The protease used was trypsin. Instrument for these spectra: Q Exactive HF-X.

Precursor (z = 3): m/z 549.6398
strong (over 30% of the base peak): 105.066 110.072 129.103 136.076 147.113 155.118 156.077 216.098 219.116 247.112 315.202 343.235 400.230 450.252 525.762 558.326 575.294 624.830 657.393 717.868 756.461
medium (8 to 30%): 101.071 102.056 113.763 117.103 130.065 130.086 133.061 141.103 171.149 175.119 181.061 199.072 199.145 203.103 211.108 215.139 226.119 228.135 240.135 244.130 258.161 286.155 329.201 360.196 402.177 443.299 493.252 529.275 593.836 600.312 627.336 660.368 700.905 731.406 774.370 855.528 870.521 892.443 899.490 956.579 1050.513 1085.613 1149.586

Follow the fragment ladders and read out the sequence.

The precursor at m/z 549.6398 with charge 3+ has a neutral mass of 1645.898 Da.

Starting from water plus a proton (19.018), the y series reads from the C-terminus:
y1 147.113: +128.095 = K
y3 315.202: +168.089 = a gap that fits A + P (order open)
y4 443.299: +128.097 = K
y5 558.326: +115.027 = D
y6 657.393: +99.067 = V
y7 756.461: +99.068 = V
y8 855.528: +99.067 = V
y9 956.579: +101.051 = T
y10 1085.613: +129.034 = E
MH+ exceeds the last y ion by 561.29, corresponding to a gap that this step does not resolve

b series, N-terminal end first, starting from the mass of a proton (1.007):
b2 247.112: +246.105 = a gap that fits M(+15.99) + V (order open)
b3 360.196: +113.084 = L/I

Given the precursor mass, the b ion at 360.196 and the y ion at 1085.613 break bonds that are 202.10 apart: a gap consistent with T + T

What the steps support is (246.105 Da)L(202.10 Da)ETVVVDK(168.089 Da)K; they leave the rest open. Each L may be isoleucine.

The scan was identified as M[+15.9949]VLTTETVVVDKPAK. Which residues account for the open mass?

M[+15.9949]V accounts for the 246.105 gap (calc. 246.104).
TT accounts for the 202.10 gap (calc. 202.095).
PA accounts for the 168.089 gap (calc. 168.090).
Total: 1645.896 Da calculated, 1645.898 Da from the precursor.

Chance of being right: 99%
Labelled peaks: a2 = 219.116, y7 = 756.461, y6 = 657.393, y3 = 315.202, b2 = 247.112, y5 = 558.326, y1-H2O = 129.103, y1 = 147.113, b3 = 360.196, y4 = 443.299, y8 = 855.528, y1-NH3 = 130.086, immonium E = 102.056, b7-H2O = 774.370, y13++ = 700.905, y6++ = 329.201, y9 = 956.579, y11++ = 593.836, b6-CH4SO = 627.336, y10 = 1085.613